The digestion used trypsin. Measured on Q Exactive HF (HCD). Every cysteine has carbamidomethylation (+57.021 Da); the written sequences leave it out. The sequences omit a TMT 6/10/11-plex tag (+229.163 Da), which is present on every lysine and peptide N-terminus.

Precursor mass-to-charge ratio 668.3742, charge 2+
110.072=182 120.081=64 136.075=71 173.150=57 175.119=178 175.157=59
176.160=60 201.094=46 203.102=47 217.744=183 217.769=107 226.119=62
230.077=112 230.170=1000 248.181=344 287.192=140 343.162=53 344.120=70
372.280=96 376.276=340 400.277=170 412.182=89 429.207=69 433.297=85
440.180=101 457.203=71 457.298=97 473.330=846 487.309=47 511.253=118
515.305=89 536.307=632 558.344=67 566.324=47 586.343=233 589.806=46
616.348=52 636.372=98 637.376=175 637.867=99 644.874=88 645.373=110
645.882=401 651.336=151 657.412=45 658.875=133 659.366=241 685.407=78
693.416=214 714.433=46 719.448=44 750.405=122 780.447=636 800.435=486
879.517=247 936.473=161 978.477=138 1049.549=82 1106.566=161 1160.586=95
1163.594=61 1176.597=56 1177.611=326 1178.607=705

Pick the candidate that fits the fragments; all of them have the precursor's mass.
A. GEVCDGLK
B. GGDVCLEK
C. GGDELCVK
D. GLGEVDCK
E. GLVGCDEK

Which one? D, GLGEVDCK.

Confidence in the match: near certain, 99%
Ion assignments:
intact tag	230.170
b1	287.192
a2	372.280
y1	376.276
b2	400.277
b3	457.298
y2	536.307
a4	558.344
b4	586.343
y3	651.336
a5	657.412
precursor-H2O 2+	659.366
b5	685.407
y4	750.405
b6	800.435
y6	936.473
y7	1049.549